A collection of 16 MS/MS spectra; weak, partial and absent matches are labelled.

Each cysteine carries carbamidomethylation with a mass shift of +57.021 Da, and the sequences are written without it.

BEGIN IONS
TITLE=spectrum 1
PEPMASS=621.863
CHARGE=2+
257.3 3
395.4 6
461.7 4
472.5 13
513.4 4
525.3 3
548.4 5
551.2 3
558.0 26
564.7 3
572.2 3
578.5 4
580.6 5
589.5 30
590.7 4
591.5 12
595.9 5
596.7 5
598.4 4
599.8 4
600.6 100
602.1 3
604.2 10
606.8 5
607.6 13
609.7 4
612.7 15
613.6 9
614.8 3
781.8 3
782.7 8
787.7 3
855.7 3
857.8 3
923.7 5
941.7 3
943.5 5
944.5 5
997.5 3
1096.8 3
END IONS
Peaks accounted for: no assignments
Best hit: no peptide assigned

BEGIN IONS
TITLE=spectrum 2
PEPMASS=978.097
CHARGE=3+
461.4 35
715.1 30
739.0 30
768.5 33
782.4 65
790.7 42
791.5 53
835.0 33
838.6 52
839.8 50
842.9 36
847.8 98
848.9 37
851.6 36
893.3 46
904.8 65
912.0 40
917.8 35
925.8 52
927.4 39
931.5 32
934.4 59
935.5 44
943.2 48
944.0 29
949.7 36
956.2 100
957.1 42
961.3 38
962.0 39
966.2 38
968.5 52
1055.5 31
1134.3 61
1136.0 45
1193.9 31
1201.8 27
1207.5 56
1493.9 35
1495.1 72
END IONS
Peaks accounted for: no assignments
Best hit: no reliable match

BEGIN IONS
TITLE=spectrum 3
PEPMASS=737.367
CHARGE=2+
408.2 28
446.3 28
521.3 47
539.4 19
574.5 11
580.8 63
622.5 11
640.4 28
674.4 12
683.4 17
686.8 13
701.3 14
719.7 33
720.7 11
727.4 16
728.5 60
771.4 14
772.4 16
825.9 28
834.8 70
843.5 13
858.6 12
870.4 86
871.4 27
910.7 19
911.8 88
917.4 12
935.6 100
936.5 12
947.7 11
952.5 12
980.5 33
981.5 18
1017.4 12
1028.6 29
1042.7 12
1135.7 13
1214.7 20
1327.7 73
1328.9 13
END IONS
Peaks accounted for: y4 (446.3), y6 (674.4), y8 (935.6), y10 (1135.7), b5 (539.4), b6 (640.4), b9 (1028.6), b11 (1214.7), b12 (1327.7), b4-H2O (408.2), b5-H2O (521.3), b6-H2O (622.5), p-H2O²⁺ (728.5), y8 isotope (936.5), b12 isotope (1328.9)
Best hit: (-nh3)-QVQSLTCEVDALK
Est. probability: 99%
PTMs: ammonia loss on the N-terminus

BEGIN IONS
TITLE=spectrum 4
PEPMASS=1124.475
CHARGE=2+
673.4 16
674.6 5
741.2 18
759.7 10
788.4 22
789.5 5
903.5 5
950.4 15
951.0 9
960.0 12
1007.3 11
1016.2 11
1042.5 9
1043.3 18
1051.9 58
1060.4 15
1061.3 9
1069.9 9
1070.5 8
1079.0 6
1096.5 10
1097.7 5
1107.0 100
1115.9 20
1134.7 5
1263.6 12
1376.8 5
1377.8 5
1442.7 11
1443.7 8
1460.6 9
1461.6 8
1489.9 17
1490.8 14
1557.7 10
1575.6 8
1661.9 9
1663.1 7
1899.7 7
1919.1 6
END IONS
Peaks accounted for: no assignments
Best hit: no peptide assigned

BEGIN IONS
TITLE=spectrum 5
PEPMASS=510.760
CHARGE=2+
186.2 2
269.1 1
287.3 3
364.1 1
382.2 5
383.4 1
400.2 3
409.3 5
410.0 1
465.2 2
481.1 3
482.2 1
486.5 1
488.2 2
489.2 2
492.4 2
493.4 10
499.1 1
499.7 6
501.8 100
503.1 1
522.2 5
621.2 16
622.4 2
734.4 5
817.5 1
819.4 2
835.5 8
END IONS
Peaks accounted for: y4 (522.2), y5 (621.2), y6 (734.4), y7 (835.5), b3 (287.3), b4 (400.2), y7-H2O²⁺ (409.3), b4-H2O (382.2), b5-H2O (481.1), p-H2O²⁺ (501.8), b4-H2O isotope (383.4), y5 isotope (622.4)
Best hit: ANTIVCNTK
Est. probability: 99%
PTMs: only the fixed ones

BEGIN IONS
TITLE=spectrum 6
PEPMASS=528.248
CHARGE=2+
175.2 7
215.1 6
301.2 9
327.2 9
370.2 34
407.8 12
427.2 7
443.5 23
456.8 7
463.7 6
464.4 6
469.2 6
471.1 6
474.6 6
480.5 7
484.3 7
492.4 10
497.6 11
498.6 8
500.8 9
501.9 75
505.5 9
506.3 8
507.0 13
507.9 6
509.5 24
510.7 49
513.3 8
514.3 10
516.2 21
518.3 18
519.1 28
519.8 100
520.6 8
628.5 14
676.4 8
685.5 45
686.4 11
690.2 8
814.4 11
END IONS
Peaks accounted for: y6 (814.4), y6²⁺ (407.8), b3 (370.2), b5-NH3 (676.4)
Best hit: (ac)-AKQS(ph)RSEK
Est. probability: 75%
Lower-ranked matches: (ac)-AKQSRS(ph)EK, probability 15%

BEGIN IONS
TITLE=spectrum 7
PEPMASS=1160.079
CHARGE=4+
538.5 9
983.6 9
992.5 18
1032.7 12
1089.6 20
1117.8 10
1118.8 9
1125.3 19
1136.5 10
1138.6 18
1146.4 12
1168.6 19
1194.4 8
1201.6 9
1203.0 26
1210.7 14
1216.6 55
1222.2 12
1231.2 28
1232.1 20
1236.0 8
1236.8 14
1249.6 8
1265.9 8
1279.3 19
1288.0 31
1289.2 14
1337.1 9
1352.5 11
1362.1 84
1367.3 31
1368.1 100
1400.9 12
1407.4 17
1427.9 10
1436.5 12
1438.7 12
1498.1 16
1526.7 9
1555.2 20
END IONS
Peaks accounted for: no assignments
Best hit: not identified

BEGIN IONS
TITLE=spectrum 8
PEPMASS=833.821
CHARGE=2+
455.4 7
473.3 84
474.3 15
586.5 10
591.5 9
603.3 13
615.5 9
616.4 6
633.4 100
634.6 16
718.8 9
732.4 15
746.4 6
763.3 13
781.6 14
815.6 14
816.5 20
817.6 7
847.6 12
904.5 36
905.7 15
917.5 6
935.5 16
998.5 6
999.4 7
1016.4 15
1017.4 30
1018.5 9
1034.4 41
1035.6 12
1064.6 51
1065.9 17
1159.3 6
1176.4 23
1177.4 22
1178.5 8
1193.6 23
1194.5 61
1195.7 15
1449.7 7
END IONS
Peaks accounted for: y5 (473.3), y6 (633.4), y7 (732.4), y8 (847.6), y9 (904.5), y10 (1064.6), y11 (1193.6), y13²⁺ (718.8), b4 (474.3), b5 (603.3), b6 (763.3), b8 (935.5), b9 (1034.4), b10 (1194.5), b13 (1449.7), y5-H2O (455.4), y6-H2O (615.5), b6-NH3 (746.4), b8-H2O (917.5), b9-H2O (1016.4), b9-NH3 (1017.4), b10-H2O (1176.4), y6 isotope (634.6), y9 isotope (905.7), b9-NH3 isotope (1018.5), b9 isotope (1035.6), b10 isotope (1195.7)
Best hit: DDNEECGDVCPGTAK
Est. probability: 99%
PTMs: only the fixed ones

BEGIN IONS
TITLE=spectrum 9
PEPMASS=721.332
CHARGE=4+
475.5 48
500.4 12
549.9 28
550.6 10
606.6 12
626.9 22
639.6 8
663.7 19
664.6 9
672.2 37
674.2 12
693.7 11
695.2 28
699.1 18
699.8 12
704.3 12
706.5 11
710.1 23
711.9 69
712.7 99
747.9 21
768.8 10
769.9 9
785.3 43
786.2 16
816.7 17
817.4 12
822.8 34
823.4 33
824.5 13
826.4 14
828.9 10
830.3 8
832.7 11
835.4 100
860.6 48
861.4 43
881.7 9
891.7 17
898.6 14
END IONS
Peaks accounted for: no assignments
Best hit: none found

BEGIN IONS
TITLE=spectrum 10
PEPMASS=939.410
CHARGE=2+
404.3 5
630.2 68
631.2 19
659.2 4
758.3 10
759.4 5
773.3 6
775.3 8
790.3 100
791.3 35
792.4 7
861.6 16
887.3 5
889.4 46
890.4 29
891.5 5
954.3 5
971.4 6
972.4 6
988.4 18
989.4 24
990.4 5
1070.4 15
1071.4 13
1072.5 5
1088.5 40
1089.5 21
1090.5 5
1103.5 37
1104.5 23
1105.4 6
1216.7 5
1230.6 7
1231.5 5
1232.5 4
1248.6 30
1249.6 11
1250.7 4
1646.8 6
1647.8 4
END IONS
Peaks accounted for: no assignments
Best hit: no peptide assigned

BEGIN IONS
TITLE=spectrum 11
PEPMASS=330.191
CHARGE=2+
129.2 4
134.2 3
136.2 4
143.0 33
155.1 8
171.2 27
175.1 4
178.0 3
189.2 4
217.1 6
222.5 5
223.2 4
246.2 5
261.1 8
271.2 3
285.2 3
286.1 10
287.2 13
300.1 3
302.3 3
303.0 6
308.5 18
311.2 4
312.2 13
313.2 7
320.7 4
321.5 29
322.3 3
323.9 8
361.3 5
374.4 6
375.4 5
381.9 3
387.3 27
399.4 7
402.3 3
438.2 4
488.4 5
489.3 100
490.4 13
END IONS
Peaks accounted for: no assignments
Best hit: unknown

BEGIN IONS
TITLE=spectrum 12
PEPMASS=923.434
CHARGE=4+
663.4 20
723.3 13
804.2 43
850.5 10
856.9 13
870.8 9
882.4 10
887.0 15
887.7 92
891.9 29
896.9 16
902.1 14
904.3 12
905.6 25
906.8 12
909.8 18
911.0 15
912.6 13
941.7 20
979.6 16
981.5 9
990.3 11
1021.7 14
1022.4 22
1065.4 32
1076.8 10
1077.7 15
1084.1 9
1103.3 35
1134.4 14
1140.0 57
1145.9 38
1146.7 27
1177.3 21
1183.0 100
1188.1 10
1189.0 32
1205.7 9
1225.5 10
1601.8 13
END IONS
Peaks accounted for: no assignments
Best hit: unassigned

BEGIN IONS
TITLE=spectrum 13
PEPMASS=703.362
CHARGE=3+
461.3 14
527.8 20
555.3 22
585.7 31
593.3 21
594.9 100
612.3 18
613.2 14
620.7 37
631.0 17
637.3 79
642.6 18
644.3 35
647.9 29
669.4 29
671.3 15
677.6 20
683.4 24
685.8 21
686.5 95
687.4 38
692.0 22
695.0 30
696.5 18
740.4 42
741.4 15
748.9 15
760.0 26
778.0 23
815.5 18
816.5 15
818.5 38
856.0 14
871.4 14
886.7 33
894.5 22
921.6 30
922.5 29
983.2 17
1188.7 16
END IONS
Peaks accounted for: no assignments
Best hit: unidentified

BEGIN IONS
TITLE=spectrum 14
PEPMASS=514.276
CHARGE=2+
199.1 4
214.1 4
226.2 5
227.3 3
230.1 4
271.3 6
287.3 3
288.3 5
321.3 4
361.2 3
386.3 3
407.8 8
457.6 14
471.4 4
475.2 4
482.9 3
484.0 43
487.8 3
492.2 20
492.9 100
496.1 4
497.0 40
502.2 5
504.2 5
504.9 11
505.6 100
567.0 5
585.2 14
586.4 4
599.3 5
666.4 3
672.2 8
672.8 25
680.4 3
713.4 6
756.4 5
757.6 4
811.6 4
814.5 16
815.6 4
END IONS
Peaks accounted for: no assignments
Best hit: unassigned

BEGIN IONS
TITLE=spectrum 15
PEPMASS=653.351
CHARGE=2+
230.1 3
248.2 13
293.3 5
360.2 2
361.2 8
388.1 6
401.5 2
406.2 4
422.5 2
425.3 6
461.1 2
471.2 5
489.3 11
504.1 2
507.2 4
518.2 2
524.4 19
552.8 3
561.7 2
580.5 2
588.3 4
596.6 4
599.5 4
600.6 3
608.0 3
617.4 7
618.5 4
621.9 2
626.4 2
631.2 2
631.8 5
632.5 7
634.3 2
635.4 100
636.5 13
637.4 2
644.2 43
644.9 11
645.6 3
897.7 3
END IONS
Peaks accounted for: no assignments
Best hit: no confident match

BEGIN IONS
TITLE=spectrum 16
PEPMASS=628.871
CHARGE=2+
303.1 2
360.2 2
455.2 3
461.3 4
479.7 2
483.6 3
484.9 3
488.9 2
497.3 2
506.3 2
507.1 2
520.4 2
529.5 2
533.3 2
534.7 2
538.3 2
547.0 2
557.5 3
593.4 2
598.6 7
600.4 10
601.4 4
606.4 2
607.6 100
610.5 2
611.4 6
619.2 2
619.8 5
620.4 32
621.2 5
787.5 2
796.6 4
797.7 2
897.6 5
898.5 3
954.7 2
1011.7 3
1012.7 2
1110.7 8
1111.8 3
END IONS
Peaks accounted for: no assignments
Best hit: unassigned

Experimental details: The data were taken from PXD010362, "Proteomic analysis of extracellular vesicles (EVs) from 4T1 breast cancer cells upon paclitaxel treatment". Sample origin: Mus musculus. Acquisition instrument: LTQ Orbitrap Elite. Fragment m/z values are accurate only to about 0.5.